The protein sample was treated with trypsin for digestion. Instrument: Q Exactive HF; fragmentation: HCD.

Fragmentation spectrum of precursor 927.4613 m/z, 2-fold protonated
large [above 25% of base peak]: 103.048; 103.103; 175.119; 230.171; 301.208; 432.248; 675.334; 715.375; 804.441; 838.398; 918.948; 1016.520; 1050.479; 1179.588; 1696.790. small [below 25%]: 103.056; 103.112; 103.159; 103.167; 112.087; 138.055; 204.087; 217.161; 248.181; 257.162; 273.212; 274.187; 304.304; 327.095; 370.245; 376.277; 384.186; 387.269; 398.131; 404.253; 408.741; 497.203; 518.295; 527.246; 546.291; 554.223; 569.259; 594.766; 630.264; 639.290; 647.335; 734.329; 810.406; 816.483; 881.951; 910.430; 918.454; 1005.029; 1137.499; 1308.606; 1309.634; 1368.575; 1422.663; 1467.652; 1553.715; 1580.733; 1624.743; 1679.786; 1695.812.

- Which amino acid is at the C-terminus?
  Arginine (R).

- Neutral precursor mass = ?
  M = (m/z − 1.00728) × 2 = 1852.908 Da.

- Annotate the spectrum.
  immonium R-NH3 = 112.087, y1 = 175.119, cleaved tag = 230.171, y2-NH3 = 257.162, a1 = 273.212, y2 = 274.187, b1 = 301.208, y3-NH3 = 370.245, y3 = 387.269, a2 = 404.253, b2 = 432.248, a3 = 518.295, b3 = 546.291, a4 = 647.335, b4 = 675.334, y7 = 804.441, a5 = 810.406, b5 = 838.398, prec-H2O++ = 918.454, prec-NH3++ = 918.948, y9 = 1016.520, b7 = 1050.479, b8 = 1137.499, y10 = 1179.588, b10 = 1368.575, y12 = 1422.663, b11 = 1467.652, y13 = 1553.715, b12 = 1580.733, b13 = 1679.786

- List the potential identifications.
  (tmt)-AMNEYPDSC(cam)AVLVR (near certain)

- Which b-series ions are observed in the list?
  b1, b2, b3, b4, b5, b7, b8, b10, b11, b12 and b13.

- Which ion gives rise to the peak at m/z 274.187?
  mz=274.187; ion=y2; description=the last 2 residues (VR), charge 1+

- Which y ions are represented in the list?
  y1, y2, y3, y7, y9, y10, y12 and y13.

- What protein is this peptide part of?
  Methylthioribulose-1-phosphate dehydratase (Apip, D3ZUI1), residues 179 to 192.